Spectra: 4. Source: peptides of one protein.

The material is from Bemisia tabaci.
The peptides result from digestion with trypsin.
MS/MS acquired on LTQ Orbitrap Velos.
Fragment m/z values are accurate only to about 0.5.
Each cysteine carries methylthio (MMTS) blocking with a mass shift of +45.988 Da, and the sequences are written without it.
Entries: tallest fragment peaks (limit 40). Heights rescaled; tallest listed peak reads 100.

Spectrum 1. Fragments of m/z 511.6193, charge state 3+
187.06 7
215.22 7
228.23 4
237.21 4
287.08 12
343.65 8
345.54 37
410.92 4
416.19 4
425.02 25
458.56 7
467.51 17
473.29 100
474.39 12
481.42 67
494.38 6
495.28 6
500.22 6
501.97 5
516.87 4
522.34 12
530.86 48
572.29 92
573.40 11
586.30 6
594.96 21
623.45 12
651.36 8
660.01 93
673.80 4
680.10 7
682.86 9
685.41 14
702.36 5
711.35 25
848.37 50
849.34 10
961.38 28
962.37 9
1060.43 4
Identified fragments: {"a2": 187.06, "b2": 215.22, "y4++": 237.21, "y5++": 287.08, "y6++ or b6++": 343.65, "y7++ or b7++": 425.02, "y4": 473.29, "y4 13C": 474.39, "b8++": 481.42, "b9++": 530.86, "y5": 572.29, "y5 13C": 573.40, "b10++": 594.96, "b11++": 623.45, "y11-NH3++ or y11-H2O++": 651.36, "y11++": 660.01, "b12++": 680.10, "y6 or b6": 685.41, "y7 or b7": 848.37, "b8": 961.38, "b9": 1060.43}
Best hit: DVDKINYLVQGIR
Match confidence: confident, 99%

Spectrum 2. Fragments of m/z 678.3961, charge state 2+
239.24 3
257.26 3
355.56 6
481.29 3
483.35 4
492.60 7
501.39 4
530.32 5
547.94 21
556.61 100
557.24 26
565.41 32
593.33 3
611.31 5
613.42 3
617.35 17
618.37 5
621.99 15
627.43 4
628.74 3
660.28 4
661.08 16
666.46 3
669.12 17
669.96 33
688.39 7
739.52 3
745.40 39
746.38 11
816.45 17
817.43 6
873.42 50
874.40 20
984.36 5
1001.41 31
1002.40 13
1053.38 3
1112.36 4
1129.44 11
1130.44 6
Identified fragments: {"b4": 483.35, "y10++": 501.39, "y4": 530.32, "y11++": 565.41, "b6-H2O": 593.33, "b6": 611.31, "y5": 617.35, "y5 13C": 618.37, "y12++": 621.99, "p-H2O++": 669.12, "y6": 688.39, "b8": 739.52, "y7": 745.40, "y7 13C": 746.38, "y8": 816.45, "y8 13C": 817.43, "y9": 873.42, "y9 13C": 874.40, "y10": 1001.41, "y10 13C": 1002.40, "y11": 1129.44, "y11 13C": 1130.44}
Best hit: LIQQGAGASNLKR
Match confidence: probable, 90%

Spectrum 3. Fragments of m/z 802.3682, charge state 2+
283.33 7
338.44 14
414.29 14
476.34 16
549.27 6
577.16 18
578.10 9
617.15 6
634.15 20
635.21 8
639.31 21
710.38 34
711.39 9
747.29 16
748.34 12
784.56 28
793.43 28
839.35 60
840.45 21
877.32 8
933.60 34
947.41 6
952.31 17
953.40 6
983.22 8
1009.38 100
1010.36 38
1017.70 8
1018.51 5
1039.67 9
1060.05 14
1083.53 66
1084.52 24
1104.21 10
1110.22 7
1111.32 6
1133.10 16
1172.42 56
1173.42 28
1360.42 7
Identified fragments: {"b4-H2O": 414.29, "y4": 476.34, "b5-H2O": 577.16, "b6-H2O": 634.15, "y5": 639.31, "y6": 710.38, "y6 13C": 711.39, "b7-H2O": 747.29, "p-H2O++": 793.43, "y7": 839.35, "y7 13C": 840.45, "b8-NH3": 877.32, "b9-H2O": 947.41, "y8": 952.31, "y8 13C": 953.40, "y9": 1009.38, "y9 13C": 1010.36, "b10-H2O": 1110.22, "y10": 1172.42, "y10 13C": 1173.42, "y12": 1360.42}
Best hit: ENGMYGLEAYTEVK
Match confidence: confident, 99%

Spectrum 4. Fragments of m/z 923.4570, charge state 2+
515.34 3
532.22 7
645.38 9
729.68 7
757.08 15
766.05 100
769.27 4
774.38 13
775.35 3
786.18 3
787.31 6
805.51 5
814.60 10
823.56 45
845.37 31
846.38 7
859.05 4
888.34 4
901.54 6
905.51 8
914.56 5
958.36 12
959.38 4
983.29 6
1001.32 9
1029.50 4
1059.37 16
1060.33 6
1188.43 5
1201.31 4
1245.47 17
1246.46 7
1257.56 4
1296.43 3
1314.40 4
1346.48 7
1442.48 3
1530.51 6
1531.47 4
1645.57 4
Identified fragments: {"y5": 532.22, "y6": 645.38, "y7-NH3 or y15-H2O++": 757.08, "y15++": 766.05, "b8-H2O": 769.27, "y7": 774.38, "y7 13C": 775.35, "b8": 787.31, "y16-H2O++ or y16-NH3++": 814.60, "y16++": 823.56, "y8": 845.37, "y8 13C": 846.38, "b9": 888.34, "y9": 958.36, "y9 13C": 959.38, "b10-H2O": 983.29, "b10": 1001.32, "y10": 1059.37, "y10 13C": 1060.33, "y11": 1188.43, "b12": 1201.31, "y12": 1245.47, "y12 13C": 1246.46, "b13-H2O": 1296.43, "b13": 1314.40, "y13": 1346.48, "b14": 1442.48, "y15": 1530.51, "y15 13C": 1531.47, "y16": 1645.57}
Best hit: TVDPSTGETIAEIQEAGK
Match confidence: confident, 99%

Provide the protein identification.
Aldehyde dehydrogenase domain-containing protein (BEMITA_LOCUS7729, A0A9P0ACI8).

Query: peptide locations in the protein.
TVDPSTGETIAEIQEAGK (55-72), LIQQGAGASNLKR (267-279), DVDKINYLVQGIR (450-462), ENGMYGLEAYTEVK (491-504).

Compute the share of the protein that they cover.
58 of 515 amino acid residues (11%).